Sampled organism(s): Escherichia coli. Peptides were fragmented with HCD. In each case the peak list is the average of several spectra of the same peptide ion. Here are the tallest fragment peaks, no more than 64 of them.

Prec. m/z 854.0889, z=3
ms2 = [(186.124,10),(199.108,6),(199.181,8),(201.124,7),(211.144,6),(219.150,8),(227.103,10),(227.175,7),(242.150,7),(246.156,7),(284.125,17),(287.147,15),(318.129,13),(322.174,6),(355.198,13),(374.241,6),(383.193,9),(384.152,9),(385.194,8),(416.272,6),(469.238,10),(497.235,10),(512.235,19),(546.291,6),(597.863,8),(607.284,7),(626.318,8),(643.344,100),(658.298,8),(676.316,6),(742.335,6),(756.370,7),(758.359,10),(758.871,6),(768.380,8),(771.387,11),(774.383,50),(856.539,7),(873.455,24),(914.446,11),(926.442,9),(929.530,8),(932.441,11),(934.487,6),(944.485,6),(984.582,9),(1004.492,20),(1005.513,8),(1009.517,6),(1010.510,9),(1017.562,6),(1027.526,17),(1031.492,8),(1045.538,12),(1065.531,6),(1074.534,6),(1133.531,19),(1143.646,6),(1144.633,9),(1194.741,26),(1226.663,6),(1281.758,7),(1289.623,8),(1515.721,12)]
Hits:
1. TTDVTGTI[Methyl]ELPEGVEMVMPGDNIK	0.99
Elemental formula: C109H182N26O40S2
Calculated monoisotopic mass: 2559.2448 Da
Share of listed intensity explained: 62%
Fragment matches: y3 (374.241) | y5 (546.291) | y6 (643.344) | y6++ (322.174) | y7 (774.383) | y8 (873.455) | y9 (1004.492) | y10 (1133.531) | y12 (1289.623) | y14 (1515.721) | y14++ (758.359) | b3 (318.129) | b7 (676.316) | b9 (932.441) | b10 (1045.538) | y6-NH3 (626.318) | y7-H2O (756.370) | b7-H2O (658.298) | b9-H2O (914.446) | b10-H2O (1027.526) | int. PE-CO (199.108) | int. VT (201.124) | int. LP (211.144) | int. PE (227.103) | int. PEG (284.125) | int. PEGV (383.193) | int. PGDN (384.152) | int. VMPG (385.194) | int. PGDNI (497.235) | int. PEGVE (512.235) | y14++ 13C (758.871)